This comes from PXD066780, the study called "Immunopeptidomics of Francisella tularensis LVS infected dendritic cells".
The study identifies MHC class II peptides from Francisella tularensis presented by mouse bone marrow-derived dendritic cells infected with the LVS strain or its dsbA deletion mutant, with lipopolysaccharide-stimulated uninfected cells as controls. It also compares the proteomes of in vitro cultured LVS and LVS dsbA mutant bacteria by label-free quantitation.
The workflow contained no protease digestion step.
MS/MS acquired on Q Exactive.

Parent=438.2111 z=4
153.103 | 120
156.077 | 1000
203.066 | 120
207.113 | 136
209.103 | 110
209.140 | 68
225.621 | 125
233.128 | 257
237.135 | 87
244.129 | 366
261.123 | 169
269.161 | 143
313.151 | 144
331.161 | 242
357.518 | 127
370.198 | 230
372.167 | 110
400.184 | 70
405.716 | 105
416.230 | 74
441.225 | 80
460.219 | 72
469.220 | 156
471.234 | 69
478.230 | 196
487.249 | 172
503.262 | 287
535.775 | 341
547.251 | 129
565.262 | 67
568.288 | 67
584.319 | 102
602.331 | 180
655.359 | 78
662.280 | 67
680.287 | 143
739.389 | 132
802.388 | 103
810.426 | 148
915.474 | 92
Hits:
1. KDSFSDPYAHVSFLH [99%]
Formula: C81H112N20O24 | Theoretical neutral mass: 1748.8158 Da | Share of listed intensity explained: 88% | Bonds covered: 13 of 14 | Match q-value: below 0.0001 | Protein match: Myoferlin (Myof, Q69ZN7) | Residues: 1143-1157 | Species: Mus musculus | Neutral mass: 1748.815 Da | Residues the ladder does not order: K1-D2
Peak identities: 156.08 is y(1); 244.13 is b(2); 535.78 is y(9)++; 503.26 is y(4); 233.13 is internal-PY-CO; 331.16 is b(3); 370.20 is y(6)++; 478.23 is b(4); 602.33 is y(5); 487.25 is y(8)++; 261.12 is internal-PY; 469.22 is internal-PYAH; 810.43 is y(7); 313.15 is b(3)-H2O; 680.29 is b(6); 269.16 is y(2); 739.39 is y(6); 547.25 is b(5)-H2O; 357.52 is y(9)+++; 203.07 is internal-DS; 372.17 is internal-YAH; 209.10 is internal-AH; 405.72 is y(7)++; 584.32 is y(5)-H2O; 237.14 is internal-HV; 416.23 is y(3); 460.22 is b(4)-H2O; 471.23 is internal-YAHV; 209.14 is internal-HV-CO; 662.28 is b(6)-H2O; 565.26 is b(5); 568.29 is internal-PYAHV